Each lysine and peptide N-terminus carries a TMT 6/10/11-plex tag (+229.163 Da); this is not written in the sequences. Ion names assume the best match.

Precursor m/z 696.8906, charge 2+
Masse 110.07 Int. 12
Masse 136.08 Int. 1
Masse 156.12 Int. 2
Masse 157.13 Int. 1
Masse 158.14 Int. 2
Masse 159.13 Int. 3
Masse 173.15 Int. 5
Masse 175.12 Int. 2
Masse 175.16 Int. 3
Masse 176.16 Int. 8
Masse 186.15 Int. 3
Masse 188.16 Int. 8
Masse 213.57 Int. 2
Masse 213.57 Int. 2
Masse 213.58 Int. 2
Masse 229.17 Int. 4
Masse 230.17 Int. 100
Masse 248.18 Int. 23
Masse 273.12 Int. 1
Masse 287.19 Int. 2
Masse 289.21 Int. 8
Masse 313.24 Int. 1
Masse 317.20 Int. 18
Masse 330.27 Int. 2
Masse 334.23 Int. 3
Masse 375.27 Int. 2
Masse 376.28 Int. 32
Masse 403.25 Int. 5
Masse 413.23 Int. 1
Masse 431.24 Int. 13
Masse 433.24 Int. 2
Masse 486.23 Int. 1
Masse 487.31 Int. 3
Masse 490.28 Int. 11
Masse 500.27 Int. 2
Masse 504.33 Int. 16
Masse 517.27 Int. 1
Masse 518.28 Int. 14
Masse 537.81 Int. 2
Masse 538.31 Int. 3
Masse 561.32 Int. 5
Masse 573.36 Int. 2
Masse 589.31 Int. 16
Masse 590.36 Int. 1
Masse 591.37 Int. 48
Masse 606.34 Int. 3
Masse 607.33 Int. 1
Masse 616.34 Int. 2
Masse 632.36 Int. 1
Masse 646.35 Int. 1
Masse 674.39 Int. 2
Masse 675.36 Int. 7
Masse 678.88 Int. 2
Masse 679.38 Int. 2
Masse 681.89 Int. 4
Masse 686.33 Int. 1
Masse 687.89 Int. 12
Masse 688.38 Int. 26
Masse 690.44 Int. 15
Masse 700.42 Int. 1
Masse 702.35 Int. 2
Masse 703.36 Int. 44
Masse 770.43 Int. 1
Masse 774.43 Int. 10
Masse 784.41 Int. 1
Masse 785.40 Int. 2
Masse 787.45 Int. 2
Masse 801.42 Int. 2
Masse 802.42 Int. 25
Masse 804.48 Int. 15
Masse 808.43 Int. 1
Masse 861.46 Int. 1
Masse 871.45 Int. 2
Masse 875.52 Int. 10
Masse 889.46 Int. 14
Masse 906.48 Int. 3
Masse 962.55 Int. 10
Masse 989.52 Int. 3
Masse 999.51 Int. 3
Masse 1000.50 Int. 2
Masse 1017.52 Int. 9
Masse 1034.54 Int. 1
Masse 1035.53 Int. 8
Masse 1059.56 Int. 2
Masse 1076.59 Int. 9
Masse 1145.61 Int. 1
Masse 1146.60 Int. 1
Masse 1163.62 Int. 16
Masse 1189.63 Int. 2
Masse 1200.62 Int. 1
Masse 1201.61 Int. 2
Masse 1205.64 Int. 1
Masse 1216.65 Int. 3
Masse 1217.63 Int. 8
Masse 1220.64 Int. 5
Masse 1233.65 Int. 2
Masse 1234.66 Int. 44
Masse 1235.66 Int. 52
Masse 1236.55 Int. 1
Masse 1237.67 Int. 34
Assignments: 376.28 y1 +K, 504.33 y2 +Q, 591.37 y3 +S, 690.44 y4 +V, 804.48 y5 +N, 875.52 y6 +A, 962.55 y7 +S, 1076.59 y8 +N, 317.20 b1 +S, 431.24 b2 +N, 518.28 b3 +S, 589.31 b4 +A, 703.36 b5 +N, 802.42 b6 +V, 889.46 b7 +S, 1017.52 b8 +Q, 487.31 y2-NH3, 573.36 y3-H2O, 787.45 y5-NH3, 1059.56 y8-NH3, 413.23 b2-H2O, 500.27 b3-H2O, 686.33 b5-NH3, 784.41 b6-H2O, 785.40 b6-NH3, 871.45 b7-H2O, 999.51 b8-H2O, 1000.50 b8-NH3, 289.21 a1, 403.25 a2, 490.28 a3, 561.32 a4, 675.36 a5, 774.43 a6, 861.46 a7, 989.52 a8, 687.89 p-H2O^2+, 688.38 p-NH3^2+, 273.12 int(NSA), 230.17 tag ion
Leading candidate: SNSANVSQK
Match confidence: 0.99
PTMs: only the fixed ones; Elemental formula: C52[13C]8H103N15[15N]2O20; Calculated monoisotopic mass: 1391.7774 Da; Precursor mass error: -7.7 ppm; Share of listed intensity explained: 62%; Cleavages seen: 8 of 8; From protein: Nebulin (NEB, F6U1P4); Position in protein: 3959-3967; Taxon: Equus caballus; Observed mass: 1391.767 Da; Order not shown by the fragments: none

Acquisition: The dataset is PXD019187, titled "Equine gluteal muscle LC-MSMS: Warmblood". Species of origin: Equus caballus. The sample: strain: Warmblood; material: gluteus medius muscle; mixed groups: myofibrillar myopathy and control horses in one TMT10 set; extract: RIPA buffer protein extract, tryptic peptides. Peptides were produced with trypsin as the protease. Mass spectrometer used: Q Exactive HF.